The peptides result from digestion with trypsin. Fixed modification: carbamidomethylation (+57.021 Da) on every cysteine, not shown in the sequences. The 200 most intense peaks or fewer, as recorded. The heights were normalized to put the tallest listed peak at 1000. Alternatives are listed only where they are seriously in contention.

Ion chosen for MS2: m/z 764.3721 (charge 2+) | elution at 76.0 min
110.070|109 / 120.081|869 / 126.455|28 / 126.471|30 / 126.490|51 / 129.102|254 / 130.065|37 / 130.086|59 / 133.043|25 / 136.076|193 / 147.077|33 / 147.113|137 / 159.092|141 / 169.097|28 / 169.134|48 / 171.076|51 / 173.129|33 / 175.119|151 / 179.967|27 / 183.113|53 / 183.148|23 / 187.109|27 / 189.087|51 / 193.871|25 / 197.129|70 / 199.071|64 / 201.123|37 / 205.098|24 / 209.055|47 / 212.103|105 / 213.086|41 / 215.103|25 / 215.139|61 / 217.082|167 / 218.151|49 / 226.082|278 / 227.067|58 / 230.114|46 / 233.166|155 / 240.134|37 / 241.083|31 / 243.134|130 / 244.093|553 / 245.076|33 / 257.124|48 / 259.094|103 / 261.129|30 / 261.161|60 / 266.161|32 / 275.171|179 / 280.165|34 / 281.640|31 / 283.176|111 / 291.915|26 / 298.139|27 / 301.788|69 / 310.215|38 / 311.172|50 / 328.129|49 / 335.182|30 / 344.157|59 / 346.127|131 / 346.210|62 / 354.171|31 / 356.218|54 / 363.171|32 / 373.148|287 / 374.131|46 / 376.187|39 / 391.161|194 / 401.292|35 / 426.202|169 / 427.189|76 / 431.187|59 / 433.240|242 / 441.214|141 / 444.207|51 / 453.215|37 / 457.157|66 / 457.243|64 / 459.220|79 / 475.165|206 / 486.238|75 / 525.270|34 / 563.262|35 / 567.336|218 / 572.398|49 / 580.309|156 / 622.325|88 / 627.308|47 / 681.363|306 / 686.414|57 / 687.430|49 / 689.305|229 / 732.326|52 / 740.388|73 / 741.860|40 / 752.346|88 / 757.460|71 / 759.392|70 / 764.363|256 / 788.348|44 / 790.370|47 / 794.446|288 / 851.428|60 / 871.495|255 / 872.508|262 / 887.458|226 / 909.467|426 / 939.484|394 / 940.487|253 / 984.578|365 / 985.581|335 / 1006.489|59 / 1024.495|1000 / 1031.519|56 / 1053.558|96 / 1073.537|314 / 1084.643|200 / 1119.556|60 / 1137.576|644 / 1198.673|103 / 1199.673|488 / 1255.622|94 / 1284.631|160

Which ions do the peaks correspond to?
147.113: y_1
218.151: y_2
275.171: y_3
346.210: y_4
433.240: y_5
580.309: y_6
681.363: y_7
794.446: y_8
909.467: y_9
1024.495: y_10
1137.576: y_11
244.093: b_2
391.161: b_3
129.102: y_1-H2O
130.086: y_1-NH3
201.123: y_2-NH3
1006.489: y_10-H2O
226.082: b_2-H2O
227.067: b_2-NH3
373.148: b_3-H2O
374.131: b_3-NH3
486.238: b_4-H2O
363.171: a_3
197.129: LT-H2O internal
215.139: LT internal
233.166: FL-CO internal
261.161: FL internal
376.187: FLD internal
120.081: imm F

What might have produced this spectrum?
ENFLDDLTFSAGAK
Conf.: almost certain, 99%

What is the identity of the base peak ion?
The ion at m/z 1024.495 is y_10, corresponding to the last 10 residues (DDLTFSAGAK), charge 1+.

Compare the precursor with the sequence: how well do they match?
A theoretical m/z of 764.3699 puts the error at +2.9 ppm.

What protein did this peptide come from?
DENN domain-containing protein (SMACR_02386, A0A8S8ZSK9), residues 205 to 218.